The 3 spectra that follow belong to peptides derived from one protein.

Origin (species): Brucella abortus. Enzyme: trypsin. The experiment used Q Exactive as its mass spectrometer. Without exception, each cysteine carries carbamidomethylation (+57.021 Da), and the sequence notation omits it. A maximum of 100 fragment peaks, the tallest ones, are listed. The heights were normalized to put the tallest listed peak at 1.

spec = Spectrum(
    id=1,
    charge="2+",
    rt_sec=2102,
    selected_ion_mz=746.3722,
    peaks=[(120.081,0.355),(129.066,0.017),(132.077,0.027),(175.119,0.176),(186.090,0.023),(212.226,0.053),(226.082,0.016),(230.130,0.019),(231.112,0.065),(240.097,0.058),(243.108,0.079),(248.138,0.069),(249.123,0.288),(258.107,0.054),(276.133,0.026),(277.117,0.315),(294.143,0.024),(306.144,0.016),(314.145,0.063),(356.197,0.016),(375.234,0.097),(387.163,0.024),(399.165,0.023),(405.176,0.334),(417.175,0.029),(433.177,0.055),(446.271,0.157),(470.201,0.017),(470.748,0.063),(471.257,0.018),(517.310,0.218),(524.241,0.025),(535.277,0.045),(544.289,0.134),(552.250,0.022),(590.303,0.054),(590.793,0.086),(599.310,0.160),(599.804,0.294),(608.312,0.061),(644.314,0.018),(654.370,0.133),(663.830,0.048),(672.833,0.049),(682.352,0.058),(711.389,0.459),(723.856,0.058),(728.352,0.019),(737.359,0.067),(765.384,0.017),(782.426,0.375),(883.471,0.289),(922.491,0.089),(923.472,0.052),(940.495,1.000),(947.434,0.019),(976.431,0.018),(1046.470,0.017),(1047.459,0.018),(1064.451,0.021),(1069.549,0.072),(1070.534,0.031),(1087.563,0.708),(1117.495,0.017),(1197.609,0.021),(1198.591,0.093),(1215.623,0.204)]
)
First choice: FEQFGTAGHAASIR
How sure: 99%
Assigned peaks: 120.081: Imm-F | 129.066: AG internal | 175.119: y1 | 240.097: EQ-H2O internal | 248.138: QF-CO internal | 249.123: a2 | 258.107: EQ internal | 276.133: QF internal | 277.117: b2 | 306.144: FGT internal | 356.197: y7^2+ | 375.234: y3 | 387.163: b3-H2O | 405.176: b3 | 446.271: y4 | 470.748: y10^2+ | 517.310: y5 | 535.277: y11-H2O^2+ | 544.289: y11^2+ | 552.250: b4 | 599.310: y12-H2O^2+ | 599.804: y12-NH3^2+ | 608.312: y12^2+ | 654.370: y6 | 663.830: y13-H2O^2+ | 672.833: y13^2+ | 711.389: y7 | 737.359: precursor-H2O^2+ | 782.426: y8 | 883.471: y9 | 922.491: y10-H2O | 923.472: y10-NH3 | 940.495: y10 | 1046.470: b10 | 1069.549: y11-H2O | 1070.534: y11-NH3 | 1087.563: y11 | 1117.495: b11 | 1197.609: y12-H2O | 1198.591: y12-NH3 | 1215.623: y12

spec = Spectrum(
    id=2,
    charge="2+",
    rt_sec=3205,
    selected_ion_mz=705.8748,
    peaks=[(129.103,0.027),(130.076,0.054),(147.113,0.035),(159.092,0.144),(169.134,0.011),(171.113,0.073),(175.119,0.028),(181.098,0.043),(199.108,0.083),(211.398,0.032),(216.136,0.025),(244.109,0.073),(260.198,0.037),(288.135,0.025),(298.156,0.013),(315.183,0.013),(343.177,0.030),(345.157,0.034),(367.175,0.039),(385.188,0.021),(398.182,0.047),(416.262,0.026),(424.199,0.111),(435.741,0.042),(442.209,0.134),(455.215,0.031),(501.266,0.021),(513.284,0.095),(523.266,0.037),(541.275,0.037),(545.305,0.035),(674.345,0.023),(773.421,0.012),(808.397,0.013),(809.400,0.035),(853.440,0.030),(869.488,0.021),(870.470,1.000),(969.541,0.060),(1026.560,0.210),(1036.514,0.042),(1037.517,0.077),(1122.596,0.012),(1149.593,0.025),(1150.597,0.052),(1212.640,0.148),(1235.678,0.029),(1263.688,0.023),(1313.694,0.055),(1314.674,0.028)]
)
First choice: PTWGVPVEEIQR
How sure: 99%
Assigned peaks: 159.092: Imm-W | 171.113: a2 | 175.119: y1 | 181.098: b2-H2O | 199.108: b2 | 244.109: WG internal | 288.135: TW internal | 343.177: WGV internal | 345.157: TWG internal | 367.175: b3-H2O | 385.188: b3 | 416.262: y3 | 424.199: b4-H2O | 435.741: y7^2+ | 442.209: b4 | 455.215: PVEE internal | 513.284: a5 | 523.266: b5-H2O | 541.275: b5 | 545.305: y4 | 674.345: y5 | 773.421: y6 | 853.440: y7-NH3 | 870.470: y7 | 969.541: y8 | 1026.560: y9 | 1212.640: y10 | 1313.694: y11

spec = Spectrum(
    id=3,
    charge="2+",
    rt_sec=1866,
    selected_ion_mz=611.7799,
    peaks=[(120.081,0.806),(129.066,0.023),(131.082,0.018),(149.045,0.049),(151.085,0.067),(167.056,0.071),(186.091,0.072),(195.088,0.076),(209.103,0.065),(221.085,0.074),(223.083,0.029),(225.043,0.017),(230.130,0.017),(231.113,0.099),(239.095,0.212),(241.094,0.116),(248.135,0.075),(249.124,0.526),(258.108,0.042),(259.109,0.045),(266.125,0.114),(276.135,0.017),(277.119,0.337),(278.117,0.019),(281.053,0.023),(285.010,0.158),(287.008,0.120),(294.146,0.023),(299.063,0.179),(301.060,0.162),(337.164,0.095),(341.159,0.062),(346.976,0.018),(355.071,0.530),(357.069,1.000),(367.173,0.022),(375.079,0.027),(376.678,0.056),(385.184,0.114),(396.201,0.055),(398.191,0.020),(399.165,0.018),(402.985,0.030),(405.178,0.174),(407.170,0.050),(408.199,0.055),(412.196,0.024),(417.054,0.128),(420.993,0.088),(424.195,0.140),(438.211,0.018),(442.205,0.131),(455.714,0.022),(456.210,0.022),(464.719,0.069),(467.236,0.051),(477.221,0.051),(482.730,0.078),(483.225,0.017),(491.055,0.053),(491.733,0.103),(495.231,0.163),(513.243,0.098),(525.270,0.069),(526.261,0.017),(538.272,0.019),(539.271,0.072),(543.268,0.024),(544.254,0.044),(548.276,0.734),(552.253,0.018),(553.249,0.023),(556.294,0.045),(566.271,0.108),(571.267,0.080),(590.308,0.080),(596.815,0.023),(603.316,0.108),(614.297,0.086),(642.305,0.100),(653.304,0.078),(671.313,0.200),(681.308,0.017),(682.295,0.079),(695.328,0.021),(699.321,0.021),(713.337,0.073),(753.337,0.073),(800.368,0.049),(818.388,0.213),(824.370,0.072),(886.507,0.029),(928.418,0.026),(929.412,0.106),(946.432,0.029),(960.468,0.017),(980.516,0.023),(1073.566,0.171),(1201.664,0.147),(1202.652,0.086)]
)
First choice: FEQFGTAGHAAS
How sure: 99%
Assigned peaks: 120.081: Imm-F | 249.124: a2 | 259.109: b2-H2O | 266.125: AGH internal | 277.119: b2 | 337.164: AGHA internal | 367.173: y4-H2O | 385.184: y4 | 405.178: b3 | 424.195: y5-H2O | 442.205: y5 | 464.719: y10-H2O^2+ | 495.231: y6-H2O | 513.243: y6 | 552.253: b4 | 614.297: y7 | 653.304: y8-H2O | 671.313: y8 | 800.368: y9-H2O | 818.388: y9 | 929.412: y10-NH3 | 946.432: y10

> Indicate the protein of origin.
Fructose-1,6-bisphosphate aldolase (fbaA, Q578Z2).

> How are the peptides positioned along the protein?
PTWGVPVEEIQR (254-265), FEQFGTAGHAAS (320-331), FEQFGTAGHAASIR (320-333).

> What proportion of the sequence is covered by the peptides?
They cover 7% of the protein, 26 of its 354 residues.